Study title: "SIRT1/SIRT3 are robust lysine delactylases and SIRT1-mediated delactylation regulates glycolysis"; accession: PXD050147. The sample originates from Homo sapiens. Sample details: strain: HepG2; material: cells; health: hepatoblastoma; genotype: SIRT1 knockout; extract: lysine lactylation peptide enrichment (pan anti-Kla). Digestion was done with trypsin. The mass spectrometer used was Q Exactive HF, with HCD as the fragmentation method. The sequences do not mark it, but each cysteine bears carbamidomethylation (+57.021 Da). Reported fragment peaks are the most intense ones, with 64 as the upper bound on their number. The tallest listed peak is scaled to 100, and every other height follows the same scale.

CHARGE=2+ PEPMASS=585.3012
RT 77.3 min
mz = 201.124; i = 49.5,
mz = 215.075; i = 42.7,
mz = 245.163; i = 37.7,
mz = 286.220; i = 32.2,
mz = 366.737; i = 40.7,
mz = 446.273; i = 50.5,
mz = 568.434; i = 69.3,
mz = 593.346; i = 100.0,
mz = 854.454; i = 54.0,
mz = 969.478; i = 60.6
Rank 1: SLDNFFAK(lac)R
Certainty: high
Mods: lactylation on K8
Formula: C53H80N14O16
Mass error: +0.1 ppm
Share of listed intensity explained: 59%
Cleavages seen: 4 of 8
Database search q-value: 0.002
Protein match: Protein CDV3 homolog (CDV3, Q9UKY7)
Location: 8-16
Measured neutral mass: 1168.588 Da
Residues the ladder does not order: S1-L2, N4-F5, A7-R9
Assigned peaks:
mz = 201.124; i = 49.5; ion = b2+,
mz = 215.075; i = 42.7; ion = n/a,
mz = 245.163; i = 37.7; ion = n/a,
mz = 286.220; i = 32.2; ion = n/a,
mz = 366.737; i = 40.7; ion = n/a,
mz = 446.273; i = 50.5; ion = y3+,
mz = 568.434; i = 69.3; ion = n/a,
mz = 593.346; i = 100.0; ion = y4+,
mz = 854.454; i = 54.0; ion = y6+,
mz = 969.478; i = 60.6; ion = y7+